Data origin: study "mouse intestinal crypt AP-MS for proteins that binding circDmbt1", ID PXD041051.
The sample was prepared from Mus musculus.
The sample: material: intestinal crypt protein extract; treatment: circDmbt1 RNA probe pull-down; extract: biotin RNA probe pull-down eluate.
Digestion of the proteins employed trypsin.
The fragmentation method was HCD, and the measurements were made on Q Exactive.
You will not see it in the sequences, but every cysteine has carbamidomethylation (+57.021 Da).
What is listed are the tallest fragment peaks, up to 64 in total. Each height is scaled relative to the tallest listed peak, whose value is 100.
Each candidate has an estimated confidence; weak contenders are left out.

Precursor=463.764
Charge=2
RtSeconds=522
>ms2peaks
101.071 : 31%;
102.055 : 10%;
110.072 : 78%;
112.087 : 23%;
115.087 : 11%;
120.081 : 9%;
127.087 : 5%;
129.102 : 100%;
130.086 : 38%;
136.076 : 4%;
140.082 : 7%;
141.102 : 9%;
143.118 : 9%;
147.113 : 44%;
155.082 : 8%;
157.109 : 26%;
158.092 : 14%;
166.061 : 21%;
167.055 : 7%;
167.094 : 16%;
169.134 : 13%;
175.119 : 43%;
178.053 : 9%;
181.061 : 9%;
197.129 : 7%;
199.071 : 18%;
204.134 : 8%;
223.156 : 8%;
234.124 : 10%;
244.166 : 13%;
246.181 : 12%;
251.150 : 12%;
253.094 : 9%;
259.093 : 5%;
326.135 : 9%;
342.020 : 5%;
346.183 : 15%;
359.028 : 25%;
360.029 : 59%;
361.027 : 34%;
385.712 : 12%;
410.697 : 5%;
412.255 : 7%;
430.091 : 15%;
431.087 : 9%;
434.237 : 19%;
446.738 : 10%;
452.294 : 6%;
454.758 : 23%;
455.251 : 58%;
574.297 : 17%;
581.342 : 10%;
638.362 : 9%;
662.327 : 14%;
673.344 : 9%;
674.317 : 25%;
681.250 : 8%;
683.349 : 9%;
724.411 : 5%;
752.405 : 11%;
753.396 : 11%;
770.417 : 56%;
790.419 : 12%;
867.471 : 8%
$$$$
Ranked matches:
1) RPVVEGNR - 0.99
Molecular formula: C38H67N15O12
Calculated monoisotopic mass: 925.5094 Da
Explained intensity: 30%
Bond coverage: 6 of 7
From protein: Phospholipase D1 (Pld1, Q9Z280)
Species: Mus musculus
Order not fixed by the main ion series: P2-V3
Interpreted peaks: imm E (102.055); imm R-NH3 (112.087); y1-H2O+ (157.109); y1-NH3+ (158.092); y1+ (175.119); y3+ (346.183); y7++ (385.712); b4+ (452.294); precursor-H2O++ (454.758); precursor-NH3++ (455.251); y5+ (574.297); b5+ (581.342); b6+ (638.362); a7+ (724.411); b7+ (752.405); y7-NH3+ (753.396); y7+ (770.417)